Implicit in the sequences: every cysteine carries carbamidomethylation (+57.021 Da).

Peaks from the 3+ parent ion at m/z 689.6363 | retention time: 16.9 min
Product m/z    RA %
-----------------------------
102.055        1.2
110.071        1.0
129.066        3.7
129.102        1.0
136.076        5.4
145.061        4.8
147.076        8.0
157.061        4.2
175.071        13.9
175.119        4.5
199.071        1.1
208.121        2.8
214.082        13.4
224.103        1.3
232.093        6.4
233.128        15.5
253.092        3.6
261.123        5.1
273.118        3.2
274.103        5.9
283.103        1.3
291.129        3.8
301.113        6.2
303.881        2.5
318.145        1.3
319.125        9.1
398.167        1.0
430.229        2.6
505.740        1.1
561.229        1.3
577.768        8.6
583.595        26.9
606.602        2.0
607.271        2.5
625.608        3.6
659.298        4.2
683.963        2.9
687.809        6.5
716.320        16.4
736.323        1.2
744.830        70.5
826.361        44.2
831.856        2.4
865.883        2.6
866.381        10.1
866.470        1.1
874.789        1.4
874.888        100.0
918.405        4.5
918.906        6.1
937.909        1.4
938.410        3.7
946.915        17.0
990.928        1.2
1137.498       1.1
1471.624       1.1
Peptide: SSGSPYGGGYGSGGGSGGYGSRR
Chance of being right: 0.99
Other candidates: n/a
PTMs: none; Chemical formula: C84H123N29O33; Monoisotopic mass: 2065.8838 Da; Share of listed intensity explained: 85%; Bond coverage: 11 of 22; Species: Homo sapiens; Order not fixed by the main ion series: G11-S12, G13-R22
Peak annotations:
136.076,imm. Y
145.061,internal SG
147.076,a2
157.061,b2-H2O
175.071,b2
175.119,y1
214.082,b3-H2O
232.093,b3
233.128,internal PY-CO
261.123,internal PY
291.129,a4
301.113,b4-H2O
318.145,internal PYG
319.125,b4
398.167,b5-H2O
505.740,y11(2+)
561.229,b6-H2O
577.768,y13(2+)
659.298,y14(2+)
683.963,precursor-NH3(3+)
687.809,y15(2+)
716.320,y16(2+)
736.323,y17-NH3(2+)
744.830,y17(2+)
826.361,y18(2+)
865.883,y19-H2O(2+)
866.381,y19-NH3(2+)
874.888,y19(2+)
918.405,y20(2+)
918.906,y20(2+) isotope
937.909,y21-H2O(2+)
938.410,y21-NH3(2+)
946.915,y21(2+)
1137.498,y13-NH3
1471.624,y17-NH3

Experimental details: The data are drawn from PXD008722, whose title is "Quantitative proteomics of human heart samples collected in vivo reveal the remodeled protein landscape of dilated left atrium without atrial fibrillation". Organism(s): Homo sapiens. Experimental condition: material: right atrium biopsy; clinical group: mitral valve regurgitation; fraction: 6. Digestion: trypsin. Instrument and fragmentation method: Q Exactive, HCD.